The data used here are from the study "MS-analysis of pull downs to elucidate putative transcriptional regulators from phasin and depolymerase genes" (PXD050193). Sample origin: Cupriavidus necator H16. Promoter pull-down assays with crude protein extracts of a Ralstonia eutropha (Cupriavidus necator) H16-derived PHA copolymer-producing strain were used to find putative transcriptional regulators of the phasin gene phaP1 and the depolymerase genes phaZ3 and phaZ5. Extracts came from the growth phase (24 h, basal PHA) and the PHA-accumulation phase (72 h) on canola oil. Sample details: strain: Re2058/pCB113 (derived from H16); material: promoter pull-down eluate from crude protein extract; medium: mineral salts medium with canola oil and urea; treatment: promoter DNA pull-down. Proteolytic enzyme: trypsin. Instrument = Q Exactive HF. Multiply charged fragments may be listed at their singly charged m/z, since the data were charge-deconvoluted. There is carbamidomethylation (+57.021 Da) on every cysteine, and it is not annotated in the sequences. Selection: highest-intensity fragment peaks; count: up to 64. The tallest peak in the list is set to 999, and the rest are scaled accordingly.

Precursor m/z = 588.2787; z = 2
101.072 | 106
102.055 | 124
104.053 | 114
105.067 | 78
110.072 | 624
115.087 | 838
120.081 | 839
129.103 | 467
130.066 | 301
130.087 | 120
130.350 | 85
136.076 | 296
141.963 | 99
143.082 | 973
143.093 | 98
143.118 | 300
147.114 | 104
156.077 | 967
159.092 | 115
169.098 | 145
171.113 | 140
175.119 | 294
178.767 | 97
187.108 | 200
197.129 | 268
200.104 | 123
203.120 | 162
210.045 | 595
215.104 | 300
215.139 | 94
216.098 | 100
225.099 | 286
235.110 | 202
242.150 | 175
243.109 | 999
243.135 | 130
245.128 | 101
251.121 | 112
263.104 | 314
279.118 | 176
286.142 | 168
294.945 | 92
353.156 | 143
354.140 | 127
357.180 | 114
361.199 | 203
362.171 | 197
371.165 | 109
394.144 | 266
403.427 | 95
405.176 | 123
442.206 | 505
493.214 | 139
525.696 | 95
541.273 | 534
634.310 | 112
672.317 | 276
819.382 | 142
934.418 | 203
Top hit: AAVDFMVAQSH, probability 99%
Modified residues: none; Elemental formula: C51H78N14O16S; Mass error: -1.1 ppm; Explained intensity: 71%; Bond coverage: 9 of 10; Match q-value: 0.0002; Neutral mass: 1174.543 Da; Stretches of unproven order: none
Identified fragments:
| m/z | ion |
|---|---|
| 156.077 | y1+ |
| 243.109 | y2+ |
| 371.165 | y3+ |
| 442.206 | y4+ |
| 541.273 | y5+ |
| 672.317 | y6+ |
| 819.382 | y7+ |
| 934.418 | y8+ |
| 143.082 | b2+ |
| 242.150 | b3+ |
| 357.180 | b4+ |
| 225.099 | y2-H2O+ |
| 353.156 | y3-H2O+ |
| 354.140 | y3-NH3+ |
| 115.087 | a2+ |
| 143.118 | internal-AV-CO |
| 171.113 | internal-AV |
| 187.108 | internal-VD-CO |
| 200.104 | internal-AQ |
| 215.104 | internal-VD |
| 216.098 | internal-QS |
| 235.110 | internal-DF-CO |
| 251.121 | internal-FM-CO |
| 263.104 | internal-DF |
| 279.118 | internal-FM |
| 286.142 | internal-AVD |
| 362.171 | internal-VDF |
| 394.144 | internal-DFM |
| 493.214 | internal-VDFM |
| 101.072 | Imm-Q |
| 104.053 | Imm-M |
| 110.072 | Imm-H |
| 120.081 | Imm-F |